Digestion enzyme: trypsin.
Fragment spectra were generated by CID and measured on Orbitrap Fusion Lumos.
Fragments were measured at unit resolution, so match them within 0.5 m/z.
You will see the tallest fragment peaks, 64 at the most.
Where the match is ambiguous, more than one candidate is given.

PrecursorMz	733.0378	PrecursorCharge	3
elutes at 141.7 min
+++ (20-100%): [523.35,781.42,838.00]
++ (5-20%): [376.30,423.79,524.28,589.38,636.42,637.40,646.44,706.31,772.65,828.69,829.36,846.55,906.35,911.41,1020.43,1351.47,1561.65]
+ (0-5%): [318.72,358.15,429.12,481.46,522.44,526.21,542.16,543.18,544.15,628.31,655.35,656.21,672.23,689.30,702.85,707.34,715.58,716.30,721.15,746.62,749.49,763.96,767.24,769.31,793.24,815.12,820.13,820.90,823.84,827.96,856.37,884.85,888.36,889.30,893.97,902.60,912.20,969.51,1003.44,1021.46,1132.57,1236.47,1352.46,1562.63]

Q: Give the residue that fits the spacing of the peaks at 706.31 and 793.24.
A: The interval measures 86.93 and matches serine (S), residue mass 87.03.

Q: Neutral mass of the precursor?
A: First m/z − 1.00728, then × 3: 2196.092 Da.

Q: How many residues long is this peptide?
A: It has 17 residues.

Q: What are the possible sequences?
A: NDQANYSLNTDDPLIFK(tmt) 99%

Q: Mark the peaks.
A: y1 376.30, y2 523.35, y3 636.42, y3++ 318.72, y4 749.49, y5 846.55, y5++ 423.79, y8++ 589.38, y9++ 646.44, y10++ 702.85, y11++ 746.62, y12++ 827.96, b4 429.12, b5 543.18, b6 706.31, b7 793.24, b8 906.35, b9 1020.43, b11 1236.47, b12 1351.47, b14 1561.65, b14++ 781.42, b15++ 838.00, b16++ 911.41, b6-NH3 689.30, b8-H2O 888.36, b14-H2O++ 772.65, b15-H2O++ or b15-NH3++ 829.36, y2 isotope 524.28, b5 isotope 544.15, b6 isotope 707.34, b9 isotope 1021.46, b12 isotope 1352.46, b14 isotope 1562.63

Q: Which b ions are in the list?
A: b4, b5, b6, b7, b8, b9, b11, b12, b14, b15 and b16.

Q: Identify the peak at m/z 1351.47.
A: m/z 1351.47 = b12; the first 12 residues (NDQANYSLNTDD), charge 1+.

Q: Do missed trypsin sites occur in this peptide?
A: No missed sites.